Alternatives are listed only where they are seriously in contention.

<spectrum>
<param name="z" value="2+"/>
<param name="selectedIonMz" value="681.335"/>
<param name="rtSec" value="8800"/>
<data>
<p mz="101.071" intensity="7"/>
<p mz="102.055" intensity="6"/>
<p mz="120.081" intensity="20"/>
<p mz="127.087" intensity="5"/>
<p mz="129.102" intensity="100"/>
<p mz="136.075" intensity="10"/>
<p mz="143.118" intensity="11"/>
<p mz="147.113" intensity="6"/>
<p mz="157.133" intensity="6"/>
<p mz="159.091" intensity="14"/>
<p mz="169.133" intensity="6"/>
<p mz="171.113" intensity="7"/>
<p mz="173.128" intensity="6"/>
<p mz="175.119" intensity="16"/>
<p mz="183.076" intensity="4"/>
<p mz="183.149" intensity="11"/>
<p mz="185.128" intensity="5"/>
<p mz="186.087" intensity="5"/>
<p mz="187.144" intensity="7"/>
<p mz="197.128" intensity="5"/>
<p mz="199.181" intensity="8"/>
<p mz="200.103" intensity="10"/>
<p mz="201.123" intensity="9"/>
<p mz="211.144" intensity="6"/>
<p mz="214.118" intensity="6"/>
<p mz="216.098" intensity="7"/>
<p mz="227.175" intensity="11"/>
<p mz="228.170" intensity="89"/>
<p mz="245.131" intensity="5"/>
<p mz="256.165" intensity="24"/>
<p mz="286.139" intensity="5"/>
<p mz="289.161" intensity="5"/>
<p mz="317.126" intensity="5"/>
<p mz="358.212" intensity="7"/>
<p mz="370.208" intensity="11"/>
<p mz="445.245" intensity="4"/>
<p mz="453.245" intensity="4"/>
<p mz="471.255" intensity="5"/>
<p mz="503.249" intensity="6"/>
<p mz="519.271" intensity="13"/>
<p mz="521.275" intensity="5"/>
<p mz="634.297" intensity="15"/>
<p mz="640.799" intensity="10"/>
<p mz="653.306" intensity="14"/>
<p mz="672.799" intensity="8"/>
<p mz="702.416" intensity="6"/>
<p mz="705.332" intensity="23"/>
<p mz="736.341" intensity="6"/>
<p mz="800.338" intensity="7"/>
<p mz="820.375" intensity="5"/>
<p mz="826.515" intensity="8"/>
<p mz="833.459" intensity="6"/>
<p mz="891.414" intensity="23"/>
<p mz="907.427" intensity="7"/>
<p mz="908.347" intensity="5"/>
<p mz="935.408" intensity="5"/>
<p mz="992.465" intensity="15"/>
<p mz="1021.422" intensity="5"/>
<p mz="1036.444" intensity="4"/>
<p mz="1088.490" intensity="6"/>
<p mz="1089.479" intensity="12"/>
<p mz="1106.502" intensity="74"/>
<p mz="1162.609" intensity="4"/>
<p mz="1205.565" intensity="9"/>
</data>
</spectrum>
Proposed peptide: (cam)-VVNTWADMVNR (prob. 0.70)
Observed mass: 1360.655 Da
Identified fragments:
129.10  a1
159.09  imm W
175.12  y1
214.12  VN internal
216.10  NT internal
228.17  a2
256.17  b2
289.16  y2
370.21  b3
453.25  b4-18
471.26  b4
519.27  y4
634.30  y5
705.33  y6
891.41  y7
992.47  y8
1088.49  y9-18
1089.48  y9-17
1106.50  y9
1205.57  y10

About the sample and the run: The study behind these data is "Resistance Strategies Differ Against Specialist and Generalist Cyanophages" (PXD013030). Conditions of this sample: organism: Synechococcus; treatment: cyanophage infection. The peptides come from proteins digested with trypsin. The peptide ions were fragmented by HCD; the mass spectrometer was Q Exactive.